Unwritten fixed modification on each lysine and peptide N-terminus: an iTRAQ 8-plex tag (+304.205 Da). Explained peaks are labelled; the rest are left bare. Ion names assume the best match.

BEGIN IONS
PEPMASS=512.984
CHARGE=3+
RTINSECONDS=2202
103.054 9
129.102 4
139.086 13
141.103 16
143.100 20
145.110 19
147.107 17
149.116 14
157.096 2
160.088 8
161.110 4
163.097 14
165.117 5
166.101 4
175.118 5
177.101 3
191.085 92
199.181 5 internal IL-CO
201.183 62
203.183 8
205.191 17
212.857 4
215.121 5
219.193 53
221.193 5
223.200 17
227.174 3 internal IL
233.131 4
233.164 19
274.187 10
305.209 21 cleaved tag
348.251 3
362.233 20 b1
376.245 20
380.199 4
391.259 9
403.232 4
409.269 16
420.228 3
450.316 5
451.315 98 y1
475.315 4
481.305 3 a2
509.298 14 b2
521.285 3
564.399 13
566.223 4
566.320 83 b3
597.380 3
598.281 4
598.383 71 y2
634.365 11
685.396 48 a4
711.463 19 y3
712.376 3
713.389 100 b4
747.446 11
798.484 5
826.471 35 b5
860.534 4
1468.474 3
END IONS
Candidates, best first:
#1 GFGFILFK, probability 0.99
Modifications: only the fixed ones | Backbone bonds with an ion: 7 of 7 | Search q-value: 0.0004 | Species: Acanthochromis polyacanthus | Order taken from the database: none

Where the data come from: Organism of origin: Acanthochromis polyacanthus. Sample conditions: material: whole brain; time: juvenile, 5 weeks old; extract: protein, tryptic peptides, SCX fractionated; mixed channels: control and elevated CO2 (short-term, long-term, inter-generational) for sensitive and tolerant parental phenotypes. Digestion: trypsin. Measurements were performed with Q Exactive HF as the instrument.